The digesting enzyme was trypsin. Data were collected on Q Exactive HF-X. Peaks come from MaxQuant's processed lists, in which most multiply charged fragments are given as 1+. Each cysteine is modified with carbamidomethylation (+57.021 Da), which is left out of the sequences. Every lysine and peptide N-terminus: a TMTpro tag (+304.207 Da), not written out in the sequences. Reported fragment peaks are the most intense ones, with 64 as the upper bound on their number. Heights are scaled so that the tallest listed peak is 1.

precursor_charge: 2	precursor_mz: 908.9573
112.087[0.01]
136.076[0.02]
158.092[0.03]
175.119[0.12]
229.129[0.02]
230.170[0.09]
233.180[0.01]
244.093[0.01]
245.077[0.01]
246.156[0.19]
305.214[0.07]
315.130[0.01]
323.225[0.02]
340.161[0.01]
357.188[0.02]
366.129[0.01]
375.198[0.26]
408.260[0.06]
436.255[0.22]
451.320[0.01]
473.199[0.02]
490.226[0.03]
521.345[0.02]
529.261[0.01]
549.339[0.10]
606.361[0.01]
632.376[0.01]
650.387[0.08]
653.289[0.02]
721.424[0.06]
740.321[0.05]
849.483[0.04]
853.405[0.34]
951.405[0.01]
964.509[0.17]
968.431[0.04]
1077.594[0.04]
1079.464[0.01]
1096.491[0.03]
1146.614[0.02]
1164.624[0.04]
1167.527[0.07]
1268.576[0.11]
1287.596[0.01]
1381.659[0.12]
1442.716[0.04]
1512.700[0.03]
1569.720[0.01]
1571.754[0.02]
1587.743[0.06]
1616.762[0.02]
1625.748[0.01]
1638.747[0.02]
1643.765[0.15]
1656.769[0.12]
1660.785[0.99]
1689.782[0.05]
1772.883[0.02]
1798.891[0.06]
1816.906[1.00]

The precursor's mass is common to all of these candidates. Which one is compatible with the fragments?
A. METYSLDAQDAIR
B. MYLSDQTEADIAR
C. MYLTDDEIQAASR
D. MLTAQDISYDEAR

D, which is MLTAQDISYDEAR.

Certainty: almost certain, 99%
Annotated peaks:
112.087  R-17 immonium
136.076  Y immonium
158.092  y1-17
175.119  y1
229.129  y2-17
244.093  int. QD
245.077  int. DE
246.156  y2
305.214  intact tag
315.130  int. AQD
357.188  y3-18
366.129  int. SYD
375.198  y3
408.260  a1
436.255  b1
473.199  y4-17
490.226  y4
521.345  a2
549.339  b2
632.376  b3-18
650.387  b3
653.289  y5
721.424  b4
740.321  y6
849.483  b5
853.405  y7
951.405  y8-17
964.509  b6
968.431  y8
1077.594  b7
1079.464  y9-17
1096.491  y9
1146.614  b8-18
1164.624  b8
1167.527  y10
1268.576  y11
1381.659  y12
1442.716  b10
1571.754  b11
1816.906  p